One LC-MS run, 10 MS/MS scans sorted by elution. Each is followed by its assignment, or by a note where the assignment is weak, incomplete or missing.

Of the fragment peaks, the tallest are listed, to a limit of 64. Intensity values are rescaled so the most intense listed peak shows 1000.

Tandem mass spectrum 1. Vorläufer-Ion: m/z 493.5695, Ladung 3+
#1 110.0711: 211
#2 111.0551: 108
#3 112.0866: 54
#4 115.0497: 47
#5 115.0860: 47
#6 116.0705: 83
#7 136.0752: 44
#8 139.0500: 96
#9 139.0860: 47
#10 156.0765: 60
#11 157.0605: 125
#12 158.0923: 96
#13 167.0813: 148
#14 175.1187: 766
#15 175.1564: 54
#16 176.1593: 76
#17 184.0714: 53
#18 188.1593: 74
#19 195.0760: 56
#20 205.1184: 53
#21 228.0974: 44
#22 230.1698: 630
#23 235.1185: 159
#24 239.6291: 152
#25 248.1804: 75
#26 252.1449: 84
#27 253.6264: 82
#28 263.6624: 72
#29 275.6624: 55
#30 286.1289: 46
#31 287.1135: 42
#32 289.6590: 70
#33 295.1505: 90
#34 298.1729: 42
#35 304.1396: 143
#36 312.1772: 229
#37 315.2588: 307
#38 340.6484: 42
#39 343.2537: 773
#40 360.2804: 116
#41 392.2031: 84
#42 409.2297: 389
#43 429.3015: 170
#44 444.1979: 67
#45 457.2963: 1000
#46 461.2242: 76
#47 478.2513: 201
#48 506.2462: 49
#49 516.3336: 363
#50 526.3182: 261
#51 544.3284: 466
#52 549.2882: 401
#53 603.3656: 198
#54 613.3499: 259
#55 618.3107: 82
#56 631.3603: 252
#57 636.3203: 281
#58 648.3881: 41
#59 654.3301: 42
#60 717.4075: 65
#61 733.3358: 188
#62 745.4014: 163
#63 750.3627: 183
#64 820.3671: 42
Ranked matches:
1) [TMT6plex]-LNSSNSAS[Phospho]PHR - 99%
Formula: C54[13C]4H97N19[15N]O23P
Explained peaks:
110.0711  imm. H
112.0866  imm. R-17
158.0923  y1-17
175.1187  y1
205.1184  y3(2+)
230.1698  intact tag
235.1185  internal PH
239.6291  y4-98(2+)
295.1505  y2-17
312.1772  y2
315.2588  a1
343.2537  b1
392.2031  y3-17
409.2297  y3
429.3015  a2
457.2963  b2
478.2513  y4-98
516.3336  a3
526.3182  b3-18
544.3284  b3
549.2882  y5-98
603.3656  a4
613.3499  b4-18
631.3603  b4
636.3203  y6-98
717.4075  a5
745.4014  b5
750.3627  y7-98

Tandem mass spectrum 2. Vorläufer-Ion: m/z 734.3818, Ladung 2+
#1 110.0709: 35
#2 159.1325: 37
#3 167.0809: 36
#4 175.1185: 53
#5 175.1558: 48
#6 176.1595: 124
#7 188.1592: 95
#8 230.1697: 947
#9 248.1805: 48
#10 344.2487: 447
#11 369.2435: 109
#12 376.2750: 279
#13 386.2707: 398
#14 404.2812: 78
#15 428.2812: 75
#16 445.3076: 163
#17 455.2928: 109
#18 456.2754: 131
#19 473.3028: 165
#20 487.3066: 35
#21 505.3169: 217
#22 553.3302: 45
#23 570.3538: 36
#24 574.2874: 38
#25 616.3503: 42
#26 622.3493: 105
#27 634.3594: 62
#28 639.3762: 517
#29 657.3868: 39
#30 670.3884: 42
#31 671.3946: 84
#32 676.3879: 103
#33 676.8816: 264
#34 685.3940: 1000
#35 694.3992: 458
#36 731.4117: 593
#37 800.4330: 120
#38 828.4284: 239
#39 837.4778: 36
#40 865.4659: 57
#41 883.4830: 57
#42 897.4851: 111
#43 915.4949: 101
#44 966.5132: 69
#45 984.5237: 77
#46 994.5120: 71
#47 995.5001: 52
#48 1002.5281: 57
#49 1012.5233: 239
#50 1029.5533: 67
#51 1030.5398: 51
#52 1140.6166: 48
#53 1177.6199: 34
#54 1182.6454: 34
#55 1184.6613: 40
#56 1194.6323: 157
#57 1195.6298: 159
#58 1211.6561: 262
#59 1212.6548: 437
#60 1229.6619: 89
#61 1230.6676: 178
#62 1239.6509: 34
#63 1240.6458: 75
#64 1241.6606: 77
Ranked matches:
1) [TMT6plex]-RSPS[Phospho]PEEK[TMT6plex] - 99%
Formula: C54[13C]8H105N14[15N]2O22P
Explained peaks:
230.1697  intact tag
376.2750  y1
386.2707  b1
445.3076  a2
455.2928  b2-18
456.2754  b2-17
473.3028  b2
487.3066  y2-18
505.3169  y2
553.3302  b3-17
570.3538  b3
616.3503  y3-18
634.3594  y3
639.3762  b4-98
685.3940  parent-98(2+)
731.4117  y4
800.4330  y5-98
865.4659  b6-98
897.4851  y6-98
984.5237  y7-98
994.5120  b7-98

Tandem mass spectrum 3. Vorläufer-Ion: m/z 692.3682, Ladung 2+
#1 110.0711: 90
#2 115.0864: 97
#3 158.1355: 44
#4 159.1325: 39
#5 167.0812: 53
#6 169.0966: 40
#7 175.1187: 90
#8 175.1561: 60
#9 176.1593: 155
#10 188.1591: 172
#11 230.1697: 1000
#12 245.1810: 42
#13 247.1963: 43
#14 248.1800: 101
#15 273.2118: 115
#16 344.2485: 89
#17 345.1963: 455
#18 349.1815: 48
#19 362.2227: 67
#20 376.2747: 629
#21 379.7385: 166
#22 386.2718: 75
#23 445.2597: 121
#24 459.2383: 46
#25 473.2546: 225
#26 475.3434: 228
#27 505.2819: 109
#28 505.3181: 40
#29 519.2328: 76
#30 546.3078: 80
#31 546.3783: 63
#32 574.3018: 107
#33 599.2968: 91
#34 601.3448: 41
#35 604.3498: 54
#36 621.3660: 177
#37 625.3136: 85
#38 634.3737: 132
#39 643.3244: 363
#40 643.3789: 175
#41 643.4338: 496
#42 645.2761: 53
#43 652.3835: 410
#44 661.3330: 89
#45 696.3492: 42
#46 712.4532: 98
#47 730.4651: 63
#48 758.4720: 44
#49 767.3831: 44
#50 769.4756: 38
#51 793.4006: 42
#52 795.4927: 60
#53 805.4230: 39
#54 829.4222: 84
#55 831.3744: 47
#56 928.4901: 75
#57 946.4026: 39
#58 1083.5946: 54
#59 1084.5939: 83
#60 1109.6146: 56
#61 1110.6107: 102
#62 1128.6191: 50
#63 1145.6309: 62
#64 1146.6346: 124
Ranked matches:
1) [TMT6plex]-DQTS[Phospho]PAVK[TMT6plex] - 95%
Formula: C51[13C]8H101N12[15N]2O21P
Explained peaks:
230.1697  intact tag
345.1963  b1
376.2747  y1
445.2597  a2
473.2546  b2
475.3434  y2
546.3078  a3
546.3783  y3
574.3018  b3
643.3244  b4-98
643.3789  parent-98(2+)
643.4338  y4
712.4532  y5-98
793.4006  y5-17

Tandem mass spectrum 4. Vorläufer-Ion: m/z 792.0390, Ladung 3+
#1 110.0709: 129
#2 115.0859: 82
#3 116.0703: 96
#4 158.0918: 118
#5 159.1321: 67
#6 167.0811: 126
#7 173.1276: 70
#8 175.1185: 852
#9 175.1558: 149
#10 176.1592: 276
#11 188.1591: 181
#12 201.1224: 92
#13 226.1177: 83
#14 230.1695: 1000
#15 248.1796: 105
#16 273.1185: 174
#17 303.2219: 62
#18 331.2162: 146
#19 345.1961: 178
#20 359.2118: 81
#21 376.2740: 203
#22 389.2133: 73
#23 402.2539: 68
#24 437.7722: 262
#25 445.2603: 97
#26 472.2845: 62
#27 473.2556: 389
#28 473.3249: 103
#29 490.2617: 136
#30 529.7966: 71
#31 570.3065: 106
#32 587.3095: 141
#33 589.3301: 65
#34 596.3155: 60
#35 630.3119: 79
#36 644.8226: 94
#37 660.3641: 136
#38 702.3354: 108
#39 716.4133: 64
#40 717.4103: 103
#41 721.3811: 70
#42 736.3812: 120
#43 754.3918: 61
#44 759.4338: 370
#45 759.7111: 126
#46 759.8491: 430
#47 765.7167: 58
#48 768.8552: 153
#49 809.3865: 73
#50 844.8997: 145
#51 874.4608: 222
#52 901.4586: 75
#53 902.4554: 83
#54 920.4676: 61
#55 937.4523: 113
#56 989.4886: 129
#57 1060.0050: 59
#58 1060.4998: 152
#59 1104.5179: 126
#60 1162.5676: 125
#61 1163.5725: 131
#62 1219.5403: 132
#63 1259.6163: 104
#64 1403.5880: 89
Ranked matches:
1) [TMT6plex]-DQPPSPS[Phospho]PPPQSEALSSTSR - 90%
2) [TMT6plex]-DQPPS[Phospho]PSPPPQSEALSSTSR - 10%
Formula: C94[13C]4H158N26[15N]O39P; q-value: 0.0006
Explained peaks, taking the likeliest candidate:
158.0918  y1-17
175.1185  y1
230.1695  intact tag
345.1961  b1
445.2603  a2
473.2556  b2
570.3065  b3
630.3119  y12(2+)
721.3811  y7
736.3812  b5-18
754.3918  b5
920.4676  b7-98
937.4523  y9
1162.5676  y11
1163.5725  y11 iso1
1259.6163  y12

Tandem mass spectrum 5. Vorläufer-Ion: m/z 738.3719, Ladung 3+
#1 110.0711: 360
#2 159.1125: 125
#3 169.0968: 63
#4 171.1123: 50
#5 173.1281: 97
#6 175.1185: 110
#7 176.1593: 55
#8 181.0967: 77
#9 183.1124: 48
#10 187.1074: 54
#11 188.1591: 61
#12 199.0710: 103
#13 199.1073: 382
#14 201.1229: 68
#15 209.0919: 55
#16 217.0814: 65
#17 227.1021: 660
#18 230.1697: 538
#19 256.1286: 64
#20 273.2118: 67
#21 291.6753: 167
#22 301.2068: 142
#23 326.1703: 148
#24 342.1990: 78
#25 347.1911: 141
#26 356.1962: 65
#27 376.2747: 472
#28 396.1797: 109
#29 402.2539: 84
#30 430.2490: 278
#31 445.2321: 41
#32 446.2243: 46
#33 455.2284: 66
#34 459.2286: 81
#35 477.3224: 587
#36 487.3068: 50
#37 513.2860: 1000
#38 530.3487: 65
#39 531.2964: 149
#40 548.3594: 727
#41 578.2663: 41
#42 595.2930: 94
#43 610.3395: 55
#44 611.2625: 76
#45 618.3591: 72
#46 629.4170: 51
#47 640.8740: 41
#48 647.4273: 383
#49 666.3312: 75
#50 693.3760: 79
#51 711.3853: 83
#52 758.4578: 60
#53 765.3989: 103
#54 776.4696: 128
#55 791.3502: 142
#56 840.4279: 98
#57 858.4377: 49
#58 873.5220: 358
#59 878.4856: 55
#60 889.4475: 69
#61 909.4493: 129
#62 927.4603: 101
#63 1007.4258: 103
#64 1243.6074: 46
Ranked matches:
1) [TMT6plex]-AET[Phospho]PTESVSEPEVATK[TMT6plex] - 95%
Formula: C86[13C]8H156N19[15N]2O37P
Explained peaks:
159.1125  internal SV-28
169.0968  internal SV-18
171.1123  internal VA
181.0967  internal PT-18
187.1074  internal SV
199.0710  internal ES-18
199.1073  internal PT
209.0919  internal EP-18
217.0814  internal ES
227.1021  internal EP
230.1697  intact tag
273.2118  a1
301.2068  b1
326.1703  internal PEV
376.2747  y1
402.2539  a2
430.2490  b2
477.3224  y2
513.2860  b3-98
530.3487  y3-18
548.3594  y3
595.2930  y14(3+)
610.3395  b4-98
611.2625  b3
629.4170  y4-18
647.4273  y4
711.3853  b5-98
758.4578  y5-18
776.4696  y5
791.3502  b5-18
840.4279  b6-98
873.5220  y6
927.4603  b7-98
1007.4258  b7-18

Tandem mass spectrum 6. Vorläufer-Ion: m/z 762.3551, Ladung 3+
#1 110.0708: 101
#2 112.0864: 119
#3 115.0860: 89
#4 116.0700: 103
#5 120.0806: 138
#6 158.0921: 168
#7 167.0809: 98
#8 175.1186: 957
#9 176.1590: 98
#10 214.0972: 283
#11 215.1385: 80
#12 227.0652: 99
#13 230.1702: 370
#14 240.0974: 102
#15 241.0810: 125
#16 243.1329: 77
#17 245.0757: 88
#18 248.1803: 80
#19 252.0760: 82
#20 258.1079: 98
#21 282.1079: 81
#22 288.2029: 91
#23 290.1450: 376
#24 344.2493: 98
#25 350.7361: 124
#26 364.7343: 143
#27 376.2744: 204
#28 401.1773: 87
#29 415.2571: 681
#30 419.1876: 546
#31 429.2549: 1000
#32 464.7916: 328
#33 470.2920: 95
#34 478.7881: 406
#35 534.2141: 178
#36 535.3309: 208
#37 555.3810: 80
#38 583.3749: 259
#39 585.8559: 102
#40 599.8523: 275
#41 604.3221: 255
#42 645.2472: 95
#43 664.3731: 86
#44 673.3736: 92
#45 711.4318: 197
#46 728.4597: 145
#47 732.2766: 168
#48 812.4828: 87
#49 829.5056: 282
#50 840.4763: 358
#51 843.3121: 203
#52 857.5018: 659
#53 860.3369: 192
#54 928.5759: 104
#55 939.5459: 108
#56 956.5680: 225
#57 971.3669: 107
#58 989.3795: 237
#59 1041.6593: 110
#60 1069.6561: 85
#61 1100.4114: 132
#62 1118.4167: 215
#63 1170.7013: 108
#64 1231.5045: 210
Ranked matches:
1) [TMT6plex]-RTIQEVLEEQS[Phospho]EDEDR - 99%
Formula: C87[13C]4H151N25[15N]O40P; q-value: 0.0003
Explained peaks:
112.0864  imm. R-17
158.0921  y1-17
175.1186  y1
215.1385  internal TI
227.0652  internal ED-18
230.1702  intact tag
240.0974  internal QE-18
243.1329  internal LE
245.0757  internal ED
258.1079  internal QE
290.1450  y2
364.7343  b4(2+)
401.1773  y3-18
419.1876  y3
429.2549  b5(2+)
470.2920  b2-17
478.7881  b6(2+)
534.2141  y4
535.3309  b7(2+)
583.3749  b3-17
599.8523  b8(2+)
645.2472  y5-18
664.3731  b9(2+)
711.4318  b4-17
728.4597  b4
732.2766  y6-98
829.5056  a5
840.4763  b5-17
857.5018  b5
860.3369  y7-98
928.5759  a6
939.5459  b6-17
956.5680  b6
989.3795  y8-98
1041.6593  a7
1069.6561  b7
1118.4167  y9-98
1231.5045  y10-98

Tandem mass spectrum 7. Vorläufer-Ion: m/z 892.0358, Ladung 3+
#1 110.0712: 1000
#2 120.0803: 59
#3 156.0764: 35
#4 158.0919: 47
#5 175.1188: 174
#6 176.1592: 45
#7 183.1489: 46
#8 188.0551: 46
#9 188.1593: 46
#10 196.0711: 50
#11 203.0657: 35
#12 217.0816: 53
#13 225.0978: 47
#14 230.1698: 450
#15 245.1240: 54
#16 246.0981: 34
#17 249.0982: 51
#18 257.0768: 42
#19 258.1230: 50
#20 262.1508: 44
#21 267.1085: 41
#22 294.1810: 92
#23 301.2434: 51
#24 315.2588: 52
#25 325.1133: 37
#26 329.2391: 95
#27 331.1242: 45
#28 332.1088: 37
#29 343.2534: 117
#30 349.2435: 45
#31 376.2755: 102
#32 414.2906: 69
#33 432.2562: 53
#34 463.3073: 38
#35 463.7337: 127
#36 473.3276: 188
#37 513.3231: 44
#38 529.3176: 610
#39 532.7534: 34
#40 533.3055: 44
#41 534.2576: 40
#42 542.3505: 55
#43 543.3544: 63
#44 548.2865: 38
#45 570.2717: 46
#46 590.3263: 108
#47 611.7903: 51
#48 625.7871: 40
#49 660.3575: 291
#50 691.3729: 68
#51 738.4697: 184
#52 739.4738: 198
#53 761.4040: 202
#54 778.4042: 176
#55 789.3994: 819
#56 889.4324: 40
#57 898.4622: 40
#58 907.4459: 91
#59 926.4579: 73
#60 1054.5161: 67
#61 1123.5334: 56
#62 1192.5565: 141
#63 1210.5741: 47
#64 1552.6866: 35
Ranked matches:
1) [TMT6plex]-LADMEHS[Phospho]SGESS[Phospho]FESTGTGLSR - 55%
2) [TMT6plex]-LADMEHSS[Phospho]GESS[Phospho]FESTGTGLSR - 30%
3) [TMT6plex]-LADMEHS[Phospho]SGES[Phospho]SFESTGTGLSR - 10%
4) [TMT6plex]-LADMEHSS[Phospho]GES[Phospho]SFESTGTGLSR - 5%
Explained peaks, taking the likeliest candidate:
110.0712  imm. H
120.0803  imm. F
158.0919  y1-17
175.1188  y1
217.0816  internal ES
230.1698  intact tag
245.1240  y2-17
249.0982  internal EH-18
262.1508  y2
267.1085  internal EH
315.2588  a1
343.2534  b1
414.2906  b2
432.2562  y4
463.7337  b6(2+)
529.3176  b3
533.3055  y5
570.2717  b9-98(2+)
590.3263  y6
660.3575  b4
691.3729  y7
761.4040  a5
778.4042  y8
789.3994  b5
889.4324  y9-18
898.4622  a6
907.4459  y9
926.4579  b6
1054.5161  y10
1123.5334  y11-98
1210.5741  y12-98

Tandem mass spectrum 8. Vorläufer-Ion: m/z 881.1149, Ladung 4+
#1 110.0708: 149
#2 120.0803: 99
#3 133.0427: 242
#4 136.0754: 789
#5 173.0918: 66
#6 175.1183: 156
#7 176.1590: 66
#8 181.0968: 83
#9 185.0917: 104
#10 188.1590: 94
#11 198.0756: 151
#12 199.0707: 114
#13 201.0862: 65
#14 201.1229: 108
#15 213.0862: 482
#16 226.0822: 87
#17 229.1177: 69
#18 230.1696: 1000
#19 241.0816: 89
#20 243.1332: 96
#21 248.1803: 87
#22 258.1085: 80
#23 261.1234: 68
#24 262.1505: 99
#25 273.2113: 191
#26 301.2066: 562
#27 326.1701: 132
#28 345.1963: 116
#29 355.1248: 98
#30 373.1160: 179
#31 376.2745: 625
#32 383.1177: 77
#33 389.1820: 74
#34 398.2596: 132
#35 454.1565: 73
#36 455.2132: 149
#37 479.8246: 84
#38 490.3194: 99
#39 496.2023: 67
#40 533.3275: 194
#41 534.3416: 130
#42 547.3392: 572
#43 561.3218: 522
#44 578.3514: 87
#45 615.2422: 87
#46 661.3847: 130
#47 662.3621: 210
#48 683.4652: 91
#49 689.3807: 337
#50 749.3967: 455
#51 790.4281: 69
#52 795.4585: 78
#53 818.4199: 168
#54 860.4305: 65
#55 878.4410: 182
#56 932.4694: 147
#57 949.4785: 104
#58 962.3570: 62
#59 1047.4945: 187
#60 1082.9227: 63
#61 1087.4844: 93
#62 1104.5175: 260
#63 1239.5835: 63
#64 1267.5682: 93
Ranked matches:
1) [TMT6plex]-APYQENDGYC[Carbamidomethyl]PDLELS[Phospho]DS[Phospho]EAESDGNK[TMT6plex] - 80%
2) [TMT6plex]-APYQENDGY[Phospho]C[Carbamidomethyl]PDLELS[Phospho]DSEAESDGNK[TMT6plex] - 10%
3) [TMT6plex]-APYQENDGY[Phospho]C[Carbamidomethyl]PDLELSDS[Phospho]EAESDGNK[TMT6plex] - 10%
Explained peaks, taking the likeliest candidate:
133.0427  imm. C(cam)
136.0754  imm. Y
173.0918  internal EA-28
185.0917  internal PD-28
201.0862  internal EA
201.1229  internal DL-28
213.0862  internal PD
229.1177  internal DL
230.1696  intact tag
243.1332  internal LE
258.1085  internal QE
261.1234  internal PY
273.2113  a1
301.2066  b1
326.1701  internal PDL
373.1160  internal C[Carbamidomethyl]PD
376.2745  y1
389.1820  internal PYQ
398.2596  b2
455.2132  internal PDLE
490.3194  y2
533.3275  a3
547.3392  y3
561.3218  b3
661.3847  a4
662.3621  y4
689.3807  b4
749.3967  y5
790.4281  a5
818.4199  b5
860.4305  y6-18
878.4410  y6
932.4694  b6
949.4785  y7
1047.4945  b7
1087.4844  b8-17
1104.5175  b8
1239.5835  a9
1267.5682  b9

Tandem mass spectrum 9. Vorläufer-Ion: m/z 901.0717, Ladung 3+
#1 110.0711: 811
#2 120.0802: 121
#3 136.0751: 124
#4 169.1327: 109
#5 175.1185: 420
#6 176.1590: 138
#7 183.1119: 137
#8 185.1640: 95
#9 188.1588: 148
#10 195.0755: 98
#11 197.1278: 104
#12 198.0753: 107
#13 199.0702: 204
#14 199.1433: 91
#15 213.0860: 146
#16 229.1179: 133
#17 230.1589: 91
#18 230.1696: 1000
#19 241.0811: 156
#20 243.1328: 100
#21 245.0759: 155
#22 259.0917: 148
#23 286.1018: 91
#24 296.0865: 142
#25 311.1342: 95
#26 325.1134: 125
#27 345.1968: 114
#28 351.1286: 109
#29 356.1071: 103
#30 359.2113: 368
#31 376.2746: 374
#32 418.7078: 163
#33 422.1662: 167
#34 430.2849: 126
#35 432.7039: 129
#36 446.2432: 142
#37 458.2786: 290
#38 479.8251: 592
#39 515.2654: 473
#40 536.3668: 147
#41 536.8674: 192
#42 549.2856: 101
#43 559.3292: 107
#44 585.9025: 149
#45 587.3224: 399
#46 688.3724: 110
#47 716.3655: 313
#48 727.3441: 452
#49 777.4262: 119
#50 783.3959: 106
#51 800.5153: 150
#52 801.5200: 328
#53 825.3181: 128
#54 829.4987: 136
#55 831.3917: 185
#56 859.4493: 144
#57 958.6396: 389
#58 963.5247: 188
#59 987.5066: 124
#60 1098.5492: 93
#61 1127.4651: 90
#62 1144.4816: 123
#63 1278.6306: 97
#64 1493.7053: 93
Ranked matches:
1) [TMT6plex]-SES[Phospho]PDHM[Oxidation]VSQYQQALEEIER - 90%
Formula: C107[13C]4H175N29[15N]O44PS; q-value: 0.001
Explained peaks:
110.0711  imm. H
136.0751  imm. Y
175.1185  y1
230.1696  intact tag
432.7039  b6-98(2+)
446.2432  b2
515.2654  b3-98
549.2856  y9-18(2+)
727.3441  b5-98
825.3181  b5
859.4493  y7
987.5066  y8
1144.4816  b8-64
1278.6306  y10
1493.7053  y12

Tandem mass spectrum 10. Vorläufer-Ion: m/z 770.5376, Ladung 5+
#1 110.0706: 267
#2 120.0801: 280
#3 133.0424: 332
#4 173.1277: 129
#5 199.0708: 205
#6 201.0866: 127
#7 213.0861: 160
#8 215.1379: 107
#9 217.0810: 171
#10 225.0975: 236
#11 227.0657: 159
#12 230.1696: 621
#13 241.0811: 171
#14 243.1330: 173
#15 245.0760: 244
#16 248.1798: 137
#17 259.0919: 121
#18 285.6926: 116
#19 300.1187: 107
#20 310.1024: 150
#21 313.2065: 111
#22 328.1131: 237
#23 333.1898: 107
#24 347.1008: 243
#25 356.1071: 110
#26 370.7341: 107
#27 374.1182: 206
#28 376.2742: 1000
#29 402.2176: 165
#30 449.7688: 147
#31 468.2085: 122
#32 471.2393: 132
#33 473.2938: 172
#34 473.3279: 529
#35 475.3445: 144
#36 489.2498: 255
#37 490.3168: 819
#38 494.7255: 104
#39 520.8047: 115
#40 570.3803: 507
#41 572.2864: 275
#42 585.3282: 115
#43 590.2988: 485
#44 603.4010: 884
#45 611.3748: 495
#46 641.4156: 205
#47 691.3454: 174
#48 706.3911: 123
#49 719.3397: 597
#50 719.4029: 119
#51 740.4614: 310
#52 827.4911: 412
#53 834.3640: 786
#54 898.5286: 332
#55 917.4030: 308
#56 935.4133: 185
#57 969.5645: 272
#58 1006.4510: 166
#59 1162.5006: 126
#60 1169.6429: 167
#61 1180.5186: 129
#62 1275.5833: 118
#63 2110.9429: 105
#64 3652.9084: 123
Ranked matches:
1) [TMT6plex]-DGSTEDTASSLC[Carbamidomethyl]GEEDT[Phospho]EDEELEAAASHLNK[TMT6plex] - 80%
2) [TMT6plex]-DGSTEDTAS[Phospho]SLC[Carbamidomethyl]GEEDTEDEELEAAASHLNK[TMT6plex] - 10%
3) [TMT6plex]-DGSTEDTASS[Phospho]LC[Carbamidomethyl]GEEDTEDEELEAAASHLNK[TMT6plex] - 10%
Explained peaks, taking the likeliest candidate:
110.0706  imm. H
133.0424  imm. C(cam)
199.0708  internal DT-18
201.0866  internal EA
215.1379  internal EL-28
217.0810  internal DT
225.0975  internal SH
227.0657  internal ED-18
230.1696  intact tag
241.0811  internal EE-18
243.1330  internal EL
245.0760  internal ED
259.0919  internal EE
347.1008  internal C[Carbamidomethyl]GE
356.1071  internal EED-18
370.7341  y4(2+)
374.1182  internal EED
376.2742  y1
402.2176  b2
449.7688  y6(2+)
471.2393  b3-18
473.2938  y2-17
489.2498  b3
490.3168  y2
520.8047  y8(2+)
572.2864  b4-18
585.3282  y9(2+)
590.2988  b4
603.4010  y3
691.3454  a5
706.3911  y11(2+)
719.3397  b5
740.4614  y4
827.4911  y5
834.3640  b6
898.5286  y6
917.4030  b7-18
935.4133  b7
969.5645  y7
1006.4510  b8
1162.5006  b10-18
1169.6429  y9
1180.5186  b10
1275.5833  b11-18

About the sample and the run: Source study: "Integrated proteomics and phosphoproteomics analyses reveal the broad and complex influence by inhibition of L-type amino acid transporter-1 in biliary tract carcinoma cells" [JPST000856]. This one is from Homo sapiens. Cells treated with JPH203 for 1 day; proteins digested, TMT-labelled, phosphopeptides enriched by immobilized metal affinity chromatography (IMAC) or whole proteome analysed; fractionated; LC-MS/MS on Q Exactive with MS2-based TMT quantitation. Sample conditions: strain: KKU-100; material: biliary tract cancer cells; extract: IMAC phosphopeptide enrichment. Digested with trypsin. Note that the instrument was Q Exactive.